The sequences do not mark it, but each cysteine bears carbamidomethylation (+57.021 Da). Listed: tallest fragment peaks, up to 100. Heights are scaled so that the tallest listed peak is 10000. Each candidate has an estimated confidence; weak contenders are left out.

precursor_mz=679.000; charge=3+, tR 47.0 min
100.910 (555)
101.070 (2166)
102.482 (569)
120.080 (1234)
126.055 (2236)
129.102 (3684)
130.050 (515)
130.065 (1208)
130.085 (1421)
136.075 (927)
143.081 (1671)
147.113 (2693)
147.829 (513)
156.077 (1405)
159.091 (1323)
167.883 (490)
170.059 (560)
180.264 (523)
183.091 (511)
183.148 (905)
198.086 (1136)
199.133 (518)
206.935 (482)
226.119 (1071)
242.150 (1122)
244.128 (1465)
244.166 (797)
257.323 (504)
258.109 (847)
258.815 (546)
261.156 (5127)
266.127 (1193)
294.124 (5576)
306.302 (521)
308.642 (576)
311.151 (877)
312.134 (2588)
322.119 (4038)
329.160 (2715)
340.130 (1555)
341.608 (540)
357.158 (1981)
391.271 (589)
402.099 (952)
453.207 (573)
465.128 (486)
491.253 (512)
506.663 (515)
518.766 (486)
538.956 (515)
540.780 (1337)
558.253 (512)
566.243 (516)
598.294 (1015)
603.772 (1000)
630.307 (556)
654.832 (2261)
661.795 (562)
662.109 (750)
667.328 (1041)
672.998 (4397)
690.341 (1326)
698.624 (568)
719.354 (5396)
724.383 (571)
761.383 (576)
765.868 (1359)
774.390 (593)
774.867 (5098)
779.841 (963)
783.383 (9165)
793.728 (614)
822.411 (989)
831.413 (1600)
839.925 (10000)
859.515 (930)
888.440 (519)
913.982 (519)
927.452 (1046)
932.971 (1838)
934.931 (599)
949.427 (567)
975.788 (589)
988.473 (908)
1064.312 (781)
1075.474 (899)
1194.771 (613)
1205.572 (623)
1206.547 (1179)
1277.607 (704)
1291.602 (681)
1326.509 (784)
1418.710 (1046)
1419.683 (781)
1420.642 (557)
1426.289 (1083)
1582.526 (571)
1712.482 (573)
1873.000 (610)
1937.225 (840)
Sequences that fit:
- [Acetyl]-QWLQEIDRYASENVNK: 0.99
Elemental formula: C89H135N25O30; Explained intensity: 55%; Observed mass: 2033.978 Da; Order taken from the database: I6-D7, R8-Y9, S11-V14
Ions assigned:
101.070	Imm-Q
129.102	y1-H2O
130.085	y1-NH3
136.075	Imm-Y
143.081	a1
147.113	y1
159.091	Imm-W
242.150	internal LQ
244.128	y2-NH3
258.109	internal QE
261.156	y2
329.160	a2
340.130	b2-NH3
357.158	b2
453.207	b3-NH3
540.780	y9(2+)
598.294	b4
654.832	y11(2+)
672.998	parent-H2O(3+)
690.341	y6
719.354	y12(2+)
761.383	y7
774.390	y13-H2O(2+)
774.867	y13-NH3(2+)
783.383	y13(2+)
822.411	b6-H2O
831.413	y14-NH3(2+)
839.925	y14(2+)
932.971	y15(2+)
1419.683	y12-H2O

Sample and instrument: Sample from Homo sapiens. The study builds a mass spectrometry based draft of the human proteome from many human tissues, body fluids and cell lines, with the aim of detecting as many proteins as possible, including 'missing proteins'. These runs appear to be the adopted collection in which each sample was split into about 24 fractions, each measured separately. The sample was digested using trypsin. The peptide ions were fragmented by HCD.